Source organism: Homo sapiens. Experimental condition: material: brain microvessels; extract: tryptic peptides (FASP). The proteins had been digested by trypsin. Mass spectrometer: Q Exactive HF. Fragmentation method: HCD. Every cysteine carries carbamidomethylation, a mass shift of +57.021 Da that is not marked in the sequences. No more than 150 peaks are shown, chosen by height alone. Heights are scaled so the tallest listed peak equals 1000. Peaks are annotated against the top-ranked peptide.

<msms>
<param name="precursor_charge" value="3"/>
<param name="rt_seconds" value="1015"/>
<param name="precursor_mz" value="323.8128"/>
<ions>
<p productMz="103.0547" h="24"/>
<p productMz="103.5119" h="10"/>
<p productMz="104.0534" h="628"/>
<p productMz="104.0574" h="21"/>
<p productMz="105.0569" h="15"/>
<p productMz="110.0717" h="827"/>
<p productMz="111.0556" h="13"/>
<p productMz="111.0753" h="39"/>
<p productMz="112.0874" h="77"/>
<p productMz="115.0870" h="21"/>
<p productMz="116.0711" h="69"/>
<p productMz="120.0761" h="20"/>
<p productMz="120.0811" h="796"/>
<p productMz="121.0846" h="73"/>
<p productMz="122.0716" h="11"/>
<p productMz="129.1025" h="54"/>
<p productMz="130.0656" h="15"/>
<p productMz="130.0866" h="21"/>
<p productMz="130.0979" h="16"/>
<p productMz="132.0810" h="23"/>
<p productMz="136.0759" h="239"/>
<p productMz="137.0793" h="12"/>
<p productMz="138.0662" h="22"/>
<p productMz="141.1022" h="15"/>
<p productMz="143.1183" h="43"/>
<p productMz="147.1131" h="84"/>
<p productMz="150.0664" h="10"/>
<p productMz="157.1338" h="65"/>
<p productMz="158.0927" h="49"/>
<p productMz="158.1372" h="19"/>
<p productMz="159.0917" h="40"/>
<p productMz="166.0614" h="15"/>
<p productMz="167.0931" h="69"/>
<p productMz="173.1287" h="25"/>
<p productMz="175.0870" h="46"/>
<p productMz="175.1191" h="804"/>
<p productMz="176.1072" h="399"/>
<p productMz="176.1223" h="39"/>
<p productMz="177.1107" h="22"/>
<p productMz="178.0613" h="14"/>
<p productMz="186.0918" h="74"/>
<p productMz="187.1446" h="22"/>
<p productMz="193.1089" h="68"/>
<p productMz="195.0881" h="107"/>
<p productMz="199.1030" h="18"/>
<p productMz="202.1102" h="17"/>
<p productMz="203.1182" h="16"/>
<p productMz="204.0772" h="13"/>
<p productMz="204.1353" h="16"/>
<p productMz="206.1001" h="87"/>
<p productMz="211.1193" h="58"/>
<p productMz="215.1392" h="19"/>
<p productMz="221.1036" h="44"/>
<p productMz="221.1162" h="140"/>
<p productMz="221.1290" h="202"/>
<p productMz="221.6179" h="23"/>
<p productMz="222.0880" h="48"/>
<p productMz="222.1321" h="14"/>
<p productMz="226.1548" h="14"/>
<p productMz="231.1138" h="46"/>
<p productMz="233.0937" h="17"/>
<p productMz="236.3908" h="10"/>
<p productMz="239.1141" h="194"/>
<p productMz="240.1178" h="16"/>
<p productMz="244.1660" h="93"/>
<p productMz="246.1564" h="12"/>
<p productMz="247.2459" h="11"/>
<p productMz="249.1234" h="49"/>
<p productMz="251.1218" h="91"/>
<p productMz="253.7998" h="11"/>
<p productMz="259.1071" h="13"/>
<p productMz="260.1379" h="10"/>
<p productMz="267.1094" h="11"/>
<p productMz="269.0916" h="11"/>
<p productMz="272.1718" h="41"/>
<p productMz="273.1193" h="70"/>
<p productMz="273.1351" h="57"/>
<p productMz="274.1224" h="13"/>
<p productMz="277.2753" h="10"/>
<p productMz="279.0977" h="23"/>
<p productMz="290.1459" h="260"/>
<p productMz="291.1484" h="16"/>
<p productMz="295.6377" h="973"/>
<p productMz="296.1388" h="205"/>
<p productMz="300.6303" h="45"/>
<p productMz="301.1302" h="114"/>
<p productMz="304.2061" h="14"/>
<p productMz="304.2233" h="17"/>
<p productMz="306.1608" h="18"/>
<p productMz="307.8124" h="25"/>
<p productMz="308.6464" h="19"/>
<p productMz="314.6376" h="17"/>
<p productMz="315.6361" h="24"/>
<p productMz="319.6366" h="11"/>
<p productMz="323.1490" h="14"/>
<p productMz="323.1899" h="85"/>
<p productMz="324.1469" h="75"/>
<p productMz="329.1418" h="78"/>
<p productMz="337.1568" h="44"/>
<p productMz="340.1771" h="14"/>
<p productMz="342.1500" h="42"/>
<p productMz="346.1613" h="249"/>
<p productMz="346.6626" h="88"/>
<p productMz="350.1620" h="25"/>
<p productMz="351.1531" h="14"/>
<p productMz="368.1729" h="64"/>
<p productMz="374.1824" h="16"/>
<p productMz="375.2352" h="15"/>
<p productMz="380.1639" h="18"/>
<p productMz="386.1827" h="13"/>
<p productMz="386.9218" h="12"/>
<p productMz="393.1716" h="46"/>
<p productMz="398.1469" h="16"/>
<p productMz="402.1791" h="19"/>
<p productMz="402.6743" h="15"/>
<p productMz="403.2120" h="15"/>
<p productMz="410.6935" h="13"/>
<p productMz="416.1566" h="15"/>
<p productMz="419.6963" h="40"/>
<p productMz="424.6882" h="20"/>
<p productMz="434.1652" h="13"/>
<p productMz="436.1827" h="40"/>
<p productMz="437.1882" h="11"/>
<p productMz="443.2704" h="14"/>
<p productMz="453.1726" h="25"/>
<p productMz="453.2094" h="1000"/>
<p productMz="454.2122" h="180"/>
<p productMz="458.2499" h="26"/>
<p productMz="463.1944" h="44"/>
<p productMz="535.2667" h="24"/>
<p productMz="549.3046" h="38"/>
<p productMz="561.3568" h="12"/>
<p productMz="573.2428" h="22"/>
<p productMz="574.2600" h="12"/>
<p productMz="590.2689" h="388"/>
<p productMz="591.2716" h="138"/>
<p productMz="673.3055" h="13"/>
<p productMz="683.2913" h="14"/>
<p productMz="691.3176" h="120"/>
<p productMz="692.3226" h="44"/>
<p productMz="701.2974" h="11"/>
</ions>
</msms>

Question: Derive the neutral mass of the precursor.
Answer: 968.417 Da, calculated as (m/z − 1.00728) × 3.

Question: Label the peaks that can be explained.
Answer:
y1 175.1191
y2 290.1459
y3 453.2094
y4 590.2689
y4^2+ 295.6377
y5 691.3176
y5^2+ 346.1613
y6^2+ 419.6963
b3 380.1639
y1-NH3 158.0927
y2-NH3 273.1193
y3-NH3 436.1827
y4-NH3 573.2428
y5-H2O 673.3055
y5-H2O^2+ 337.1568
y6-H2O^2+ 410.6935
a2 251.1218
internal TH-CO 211.1193
internal TH-H2O 221.1036
internal FT-CO 221.1290
internal FT-H2O 231.1138
internal TH 239.1141
internal FT 249.1234
internal HY-CO 273.1351
internal YD 279.0977
internal HY 301.1302
internal FTH-H2O 368.1729
internal FTH 386.1827
internal THY 402.1791
internal HYD 416.1566
immonium M 104.0534
immonium H 110.0717
immonium R-NH3 112.0874
immonium F 120.0811
immonium Y 136.0759
immonium M M+1 105.0569
immonium H M+1 111.0753
immonium F M+1 121.0846
immonium Y M+1 137.0793
y1 M+1 176.1223
internal FT-CO M+1 222.1321
internal TH M+1 240.1178
y2-NH3 M+1 274.1224
y2 M+1 291.1484
y4^2+ M+1 296.1388
y5^2+ M+1 346.6626
y3-NH3 M+1 437.1882
y3 M+1 454.2122
y4 M+1 591.2716
y5 M+1 692.3226

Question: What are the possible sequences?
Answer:
1) MFTHYDR (near certain, 99%)